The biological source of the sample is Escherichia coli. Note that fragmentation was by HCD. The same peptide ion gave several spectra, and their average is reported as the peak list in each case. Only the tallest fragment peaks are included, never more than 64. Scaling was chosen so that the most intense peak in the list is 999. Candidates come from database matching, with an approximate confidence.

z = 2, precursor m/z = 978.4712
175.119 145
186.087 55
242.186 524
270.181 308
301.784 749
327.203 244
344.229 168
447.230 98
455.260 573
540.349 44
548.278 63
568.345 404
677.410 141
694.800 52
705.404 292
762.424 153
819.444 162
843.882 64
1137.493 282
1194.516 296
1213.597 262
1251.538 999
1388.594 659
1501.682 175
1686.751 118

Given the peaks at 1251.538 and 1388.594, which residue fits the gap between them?
The residue mass of histidine (H) is 137.059, which matches the gap of 137.056.

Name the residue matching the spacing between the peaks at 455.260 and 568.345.
A gap of 113.085 fits leucine or isoleucine (L/I), residue mass 113.084.

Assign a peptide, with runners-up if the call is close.
(+57.02)-VLGQLHGGPSSCS(+57.02)ATGTNR (99%)

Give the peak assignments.
m/z 175.119: y1
m/z 186.087: internal-GQ
m/z 242.186: a2
m/z 270.181: b2
m/z 327.203: b3
m/z 447.230: y4
m/z 455.260: b4
m/z 540.349: a5
m/z 548.278: y5
m/z 568.345: b5
m/z 677.410: a6
m/z 694.800: y14^2+
m/z 705.404: b6
m/z 762.424: b7
m/z 819.444: b8
m/z 843.882: y17^2+
m/z 1137.493: y11
m/z 1194.516: y12
m/z 1251.538: y13
m/z 1388.594: y14
m/z 1501.682: y15
m/z 1686.751: y17

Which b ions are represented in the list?
b2, b3, b4, b5, b6, b7 and b8.

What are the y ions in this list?
y1, y4, y5, y11, y12, y13, y14, y15 and y17.